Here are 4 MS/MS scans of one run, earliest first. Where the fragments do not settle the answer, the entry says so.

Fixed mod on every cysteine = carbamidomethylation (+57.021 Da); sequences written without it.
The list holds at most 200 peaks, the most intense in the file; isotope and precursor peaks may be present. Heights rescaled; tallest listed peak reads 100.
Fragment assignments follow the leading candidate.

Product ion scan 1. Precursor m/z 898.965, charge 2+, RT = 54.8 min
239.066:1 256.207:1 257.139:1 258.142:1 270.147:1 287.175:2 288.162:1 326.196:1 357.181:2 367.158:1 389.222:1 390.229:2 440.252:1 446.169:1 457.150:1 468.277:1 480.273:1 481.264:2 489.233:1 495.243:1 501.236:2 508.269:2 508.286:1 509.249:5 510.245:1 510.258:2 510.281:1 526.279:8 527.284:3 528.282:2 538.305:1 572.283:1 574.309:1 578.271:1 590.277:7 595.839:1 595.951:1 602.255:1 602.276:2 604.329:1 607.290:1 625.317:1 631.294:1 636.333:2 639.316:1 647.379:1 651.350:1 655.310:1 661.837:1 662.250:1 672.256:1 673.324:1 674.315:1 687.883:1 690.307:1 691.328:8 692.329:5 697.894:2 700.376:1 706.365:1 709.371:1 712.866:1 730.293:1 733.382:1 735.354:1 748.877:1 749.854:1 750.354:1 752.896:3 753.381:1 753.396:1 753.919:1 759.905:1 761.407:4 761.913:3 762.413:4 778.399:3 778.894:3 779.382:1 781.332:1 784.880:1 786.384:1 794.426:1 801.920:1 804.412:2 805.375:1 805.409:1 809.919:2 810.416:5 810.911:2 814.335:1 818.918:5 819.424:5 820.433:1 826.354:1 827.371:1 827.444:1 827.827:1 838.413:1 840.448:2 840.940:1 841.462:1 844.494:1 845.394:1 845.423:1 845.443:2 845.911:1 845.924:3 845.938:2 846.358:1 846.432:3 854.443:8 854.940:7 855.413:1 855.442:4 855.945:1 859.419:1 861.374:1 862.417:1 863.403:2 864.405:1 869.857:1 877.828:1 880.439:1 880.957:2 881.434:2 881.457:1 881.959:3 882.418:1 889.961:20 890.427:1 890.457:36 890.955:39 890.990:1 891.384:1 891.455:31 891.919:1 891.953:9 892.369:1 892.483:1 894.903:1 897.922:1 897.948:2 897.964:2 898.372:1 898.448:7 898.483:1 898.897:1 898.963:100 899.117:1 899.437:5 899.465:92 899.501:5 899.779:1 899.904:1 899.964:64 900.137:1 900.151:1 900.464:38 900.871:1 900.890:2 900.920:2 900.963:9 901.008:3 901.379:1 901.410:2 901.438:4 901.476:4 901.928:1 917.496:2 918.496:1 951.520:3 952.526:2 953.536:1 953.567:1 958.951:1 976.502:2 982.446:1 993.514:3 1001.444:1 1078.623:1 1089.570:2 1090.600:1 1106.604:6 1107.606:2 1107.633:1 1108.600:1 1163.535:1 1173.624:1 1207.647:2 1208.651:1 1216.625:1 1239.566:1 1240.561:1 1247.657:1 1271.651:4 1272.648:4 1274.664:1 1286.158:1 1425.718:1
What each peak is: 389.222: b3 | 508.269: b4-H2O | 509.249: b4-NH3 | 526.279: b4 | 527.284: b4 M+1 | 590.277: y6 | 604.329: b10^2 | 636.333: y12^2 | 673.324: y7-H2O | 687.883: b12-H2O^2 | 691.328: y7 | 692.329: y7 M+1 | 735.354: b6-NH3 | 752.896: b13-NH3^2 | 753.396: b13-NH3^2 M+1 | 761.407: b13^2 | 761.913: b13^2 M+1 | 762.413: b13^2 M+2 | 778.399: y14^2 | 778.894: y14^2 M+1 | 804.412: y8 | 805.409: y8 M+1 | 809.919: b14-H2O^2 | 810.416: b14-NH3^2 | 810.911: b14-NH3^2 M+1 | 818.918: b14^2 | 819.424: b14^2 M+1 | 845.443: b15-H2O^2 | 845.924: b15-NH3^2 | 845.938: b15-H2O^2 M+1 | 846.432: b15-NH3^2 M+1 | 854.443: b15^2 | 854.940: b15^2 M+1 | 855.442: b15^2 M+2 | 855.945: b15^2 M+3 | 862.417: b7-H2O | 863.403: b7-NH3 | 864.405: b7-NH3 M+1 | 880.439: b7 | 889.961: precursor-H2O^2 | 890.457: precursor-NH3^2 | 890.955: precursor-NH3^2 M+1 | 891.455: precursor-NH3^2 M+2 | 891.953: precursor-NH3^2 M+3 | 898.963: precursor^2 | 899.465: precursor^2 M+1 | 917.496: y9 | 918.496: y9 M+1 | 976.502: b8-NH3 | 993.514: b8 | 1089.570: b9-NH3 | 1106.604: b9 | 1107.606: b9 M+1 | 1108.600: b9 M+2 | 1207.647: b10 | 1208.651: b10 M+1 | 1247.657: b11-NH3 | 1271.651: y12 | 1272.648: y12 M+1
Best hit: QLFHPEQLITGKEDAA
Chance of being right: 99%

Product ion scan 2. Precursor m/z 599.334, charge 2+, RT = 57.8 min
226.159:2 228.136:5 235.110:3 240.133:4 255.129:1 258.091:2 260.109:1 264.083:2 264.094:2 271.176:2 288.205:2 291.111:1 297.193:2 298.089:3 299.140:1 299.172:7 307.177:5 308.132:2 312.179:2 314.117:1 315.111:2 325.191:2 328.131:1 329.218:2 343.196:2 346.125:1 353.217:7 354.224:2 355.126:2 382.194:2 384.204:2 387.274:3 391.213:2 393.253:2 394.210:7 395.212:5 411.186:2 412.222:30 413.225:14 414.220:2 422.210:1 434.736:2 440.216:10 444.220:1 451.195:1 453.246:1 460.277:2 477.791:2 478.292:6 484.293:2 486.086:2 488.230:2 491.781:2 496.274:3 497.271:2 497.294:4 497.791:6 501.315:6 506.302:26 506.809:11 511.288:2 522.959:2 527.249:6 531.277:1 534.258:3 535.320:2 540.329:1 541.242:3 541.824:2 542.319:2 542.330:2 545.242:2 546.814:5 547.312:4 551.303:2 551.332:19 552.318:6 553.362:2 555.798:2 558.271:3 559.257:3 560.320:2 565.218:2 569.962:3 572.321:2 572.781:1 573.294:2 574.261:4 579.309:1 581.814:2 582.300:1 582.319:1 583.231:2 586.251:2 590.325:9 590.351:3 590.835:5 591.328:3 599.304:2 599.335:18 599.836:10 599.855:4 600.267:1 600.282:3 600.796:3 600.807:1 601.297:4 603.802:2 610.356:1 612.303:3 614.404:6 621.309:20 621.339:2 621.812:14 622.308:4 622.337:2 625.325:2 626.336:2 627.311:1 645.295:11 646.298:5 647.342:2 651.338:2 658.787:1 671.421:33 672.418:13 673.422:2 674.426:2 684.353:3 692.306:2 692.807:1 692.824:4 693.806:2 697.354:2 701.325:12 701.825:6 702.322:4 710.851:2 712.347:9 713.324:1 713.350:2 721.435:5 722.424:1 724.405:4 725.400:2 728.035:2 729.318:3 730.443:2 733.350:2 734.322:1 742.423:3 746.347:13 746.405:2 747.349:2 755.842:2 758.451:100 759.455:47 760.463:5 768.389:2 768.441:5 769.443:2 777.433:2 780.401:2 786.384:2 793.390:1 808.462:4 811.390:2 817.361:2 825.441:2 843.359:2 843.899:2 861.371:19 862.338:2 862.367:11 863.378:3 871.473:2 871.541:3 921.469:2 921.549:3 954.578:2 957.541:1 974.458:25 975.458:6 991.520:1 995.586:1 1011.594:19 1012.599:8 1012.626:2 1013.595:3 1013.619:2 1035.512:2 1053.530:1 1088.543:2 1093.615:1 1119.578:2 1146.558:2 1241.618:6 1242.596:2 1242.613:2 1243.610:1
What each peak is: 271.176: y2-NH3 | 288.205: y2 | 325.191: int(AGT(-h2o)I) | 387.274: y3 | 412.222: a5 | 413.225: a5 M+1 | 422.210: b5-H2O | 440.216: b5 | 477.791: y9^2 | 484.293: y4-NH3 | 497.294: y10-H2O^2 | 497.791: y10-NH3^2 | 501.315: y4 | 506.302: y10^2 | 527.249: b6 | 541.824: y11^2 | 542.330: y11^2 M+1 | 590.325: precursor-H2O^2 | 599.335: precursor^2 | 599.836: precursor^2 M+1 | 614.404: y5 | 671.421: y6 | 672.418: y6 M+1 | 673.422: y6 M+2 | 674.426: y6 M+3 | 697.354: b8 | 758.451: y7 | 759.455: y7 M+1 | 760.463: y7 M+2 | 793.390: b9-H2O | 811.390: b9 | 871.541: y8 | 954.578: y9 | 1011.594: y10 | 1012.599: y10 M+1 | 1013.595: y10 M+2
Best hit: DAGT(-h2o)ISGLNVLR
Chance of being right: 90%
Protein: Uncharacterized protein (EDS130_LOCUS7550, A0A816DKD6) | Residues: 187-198

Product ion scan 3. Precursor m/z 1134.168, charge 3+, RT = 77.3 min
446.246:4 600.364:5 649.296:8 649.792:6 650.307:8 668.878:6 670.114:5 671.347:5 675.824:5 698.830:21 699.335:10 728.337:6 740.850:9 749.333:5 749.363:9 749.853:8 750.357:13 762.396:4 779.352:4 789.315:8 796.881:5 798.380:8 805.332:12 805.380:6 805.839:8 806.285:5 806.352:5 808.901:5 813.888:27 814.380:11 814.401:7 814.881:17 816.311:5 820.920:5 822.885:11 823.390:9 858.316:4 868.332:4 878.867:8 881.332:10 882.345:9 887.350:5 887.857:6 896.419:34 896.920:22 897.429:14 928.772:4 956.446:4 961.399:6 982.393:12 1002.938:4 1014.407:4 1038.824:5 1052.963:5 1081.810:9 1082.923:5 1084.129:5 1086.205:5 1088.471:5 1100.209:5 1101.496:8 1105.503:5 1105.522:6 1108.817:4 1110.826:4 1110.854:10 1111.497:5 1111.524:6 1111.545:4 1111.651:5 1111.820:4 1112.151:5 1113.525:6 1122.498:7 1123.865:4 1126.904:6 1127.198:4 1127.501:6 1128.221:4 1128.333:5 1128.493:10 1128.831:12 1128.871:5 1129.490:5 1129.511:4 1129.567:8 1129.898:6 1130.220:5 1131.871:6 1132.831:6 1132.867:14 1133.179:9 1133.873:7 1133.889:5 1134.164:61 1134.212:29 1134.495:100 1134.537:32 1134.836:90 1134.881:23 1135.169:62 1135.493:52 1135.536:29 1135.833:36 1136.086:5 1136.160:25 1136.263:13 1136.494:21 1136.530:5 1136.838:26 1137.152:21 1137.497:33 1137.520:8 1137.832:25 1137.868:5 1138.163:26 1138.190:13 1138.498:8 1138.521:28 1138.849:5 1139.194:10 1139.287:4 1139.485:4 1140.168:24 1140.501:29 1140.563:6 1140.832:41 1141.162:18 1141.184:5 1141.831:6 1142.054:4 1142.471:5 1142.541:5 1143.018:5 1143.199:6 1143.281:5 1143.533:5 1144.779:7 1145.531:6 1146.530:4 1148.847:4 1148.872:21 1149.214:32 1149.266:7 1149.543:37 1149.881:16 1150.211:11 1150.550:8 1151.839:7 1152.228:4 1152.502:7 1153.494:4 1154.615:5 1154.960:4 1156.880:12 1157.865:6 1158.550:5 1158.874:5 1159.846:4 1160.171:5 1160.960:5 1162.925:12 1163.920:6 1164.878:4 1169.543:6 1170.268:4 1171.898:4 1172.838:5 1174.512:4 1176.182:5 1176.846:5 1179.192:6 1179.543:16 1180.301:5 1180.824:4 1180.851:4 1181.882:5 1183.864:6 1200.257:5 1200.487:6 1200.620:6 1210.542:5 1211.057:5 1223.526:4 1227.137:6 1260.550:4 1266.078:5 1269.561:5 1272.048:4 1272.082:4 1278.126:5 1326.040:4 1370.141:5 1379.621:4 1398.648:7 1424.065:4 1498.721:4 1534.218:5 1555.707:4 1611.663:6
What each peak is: 649.296: b12^2 | 649.792: b12^2 M+1 | 650.307: b6-H2O | 698.830: b13^2 | 699.335: b13^2 M+1 | 740.850: b14-NH3^2 | 749.363: b14^2 | 779.352: b7-H2O | 805.332: y16^2 | 805.839: y16^2 M+1 | 813.888: b15-H2O^2 | 822.885: b15^2 | 823.390: b15^2 M+1 | 878.867: y17^2 | 881.332: y8 | 896.419: b16^2 | 896.920: b16^2 M+1 | 897.429: b16^2 M+2 | 982.393: y9 | 1002.938: y19^2 | 1128.493: precursor-NH3^3 | 1128.831: precursor-NH3^3 M+1 | 1134.164: precursor^3 | 1134.495: precursor^3 M+1 | 1134.836: precursor^3 M+2 | 1135.169: precursor^3 M+3 | 1200.487: y11 | 1379.621: b13-NH3
Best hit: QTFPGHESDINAVTFFPN(-nh3)GSAFATGSDDATCR
Chance of being right: 30%
Next best: something else (prob. 70%)

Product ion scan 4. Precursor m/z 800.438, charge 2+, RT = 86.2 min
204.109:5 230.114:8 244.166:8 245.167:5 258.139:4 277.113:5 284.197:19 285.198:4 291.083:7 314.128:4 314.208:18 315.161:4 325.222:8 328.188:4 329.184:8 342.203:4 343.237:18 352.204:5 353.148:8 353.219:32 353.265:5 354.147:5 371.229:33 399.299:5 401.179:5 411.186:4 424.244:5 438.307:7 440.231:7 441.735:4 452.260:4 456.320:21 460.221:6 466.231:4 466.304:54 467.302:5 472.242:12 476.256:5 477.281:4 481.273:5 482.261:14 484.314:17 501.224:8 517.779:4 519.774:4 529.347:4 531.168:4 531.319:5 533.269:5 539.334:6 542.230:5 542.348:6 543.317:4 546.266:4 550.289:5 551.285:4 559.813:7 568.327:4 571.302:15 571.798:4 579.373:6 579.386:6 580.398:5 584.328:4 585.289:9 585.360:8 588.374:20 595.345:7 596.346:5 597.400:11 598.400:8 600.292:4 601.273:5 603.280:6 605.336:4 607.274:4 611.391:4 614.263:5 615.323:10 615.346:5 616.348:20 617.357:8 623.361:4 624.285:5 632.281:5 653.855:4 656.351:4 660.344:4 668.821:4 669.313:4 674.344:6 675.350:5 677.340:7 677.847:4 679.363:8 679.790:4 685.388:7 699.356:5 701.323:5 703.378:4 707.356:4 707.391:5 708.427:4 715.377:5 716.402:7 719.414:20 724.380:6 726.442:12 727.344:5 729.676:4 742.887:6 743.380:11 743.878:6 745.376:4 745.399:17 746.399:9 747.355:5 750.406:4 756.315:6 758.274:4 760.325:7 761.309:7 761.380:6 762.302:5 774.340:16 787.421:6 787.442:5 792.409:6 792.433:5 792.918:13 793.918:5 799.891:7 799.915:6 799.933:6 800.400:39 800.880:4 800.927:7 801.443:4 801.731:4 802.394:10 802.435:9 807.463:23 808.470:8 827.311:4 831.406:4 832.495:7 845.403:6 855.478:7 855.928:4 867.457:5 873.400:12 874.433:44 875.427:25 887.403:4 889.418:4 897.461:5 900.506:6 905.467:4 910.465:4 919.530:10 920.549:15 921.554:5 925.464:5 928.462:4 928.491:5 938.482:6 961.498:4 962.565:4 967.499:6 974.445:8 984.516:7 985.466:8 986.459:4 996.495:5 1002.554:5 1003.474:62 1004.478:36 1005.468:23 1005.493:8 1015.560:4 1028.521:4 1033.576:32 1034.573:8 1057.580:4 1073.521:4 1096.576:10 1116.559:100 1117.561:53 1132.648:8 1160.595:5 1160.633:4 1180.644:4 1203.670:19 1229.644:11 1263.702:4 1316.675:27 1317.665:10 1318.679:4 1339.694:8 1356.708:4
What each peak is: 244.166: y2 | 284.197: b3 | 285.198: b3 M+1 | 314.208: int(ILS) | 325.222: y3-H2O | 343.237: y3 | 353.219: b4-H2O | 371.229: b4 | 438.307: y4-H2O | 456.320: y4 | 466.304: b5-H2O | 484.314: b5 | 579.386: b6-H2O | 597.400: b6 | 598.400: b6 M+1 | 615.323: y10^2 | 616.348: y5 | 617.357: y5 M+1 | 708.427: b7-H2O | 715.377: y12^2 | 726.442: b7 | 745.399: y6 | 746.399: y6 M+1 | 855.478: b8 | 874.433: y7 | 984.516: b9 | 985.466: y8-H2O | 1003.474: y8 | 1004.478: y8 M+1 | 1116.559: y9 | 1117.561: y9 M+1 | 1229.644: y10 | 1316.675: y11 | 1356.708: b12
Best hit: GILSILEEECIVPK
Chance of being right: 99%

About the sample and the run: organism=Adineta vaga. Recorded for this sample: material: whole animal soluble protein extract. The enzyme used for digestion was trypsin. The spectra were recorded on timsTOF Pro.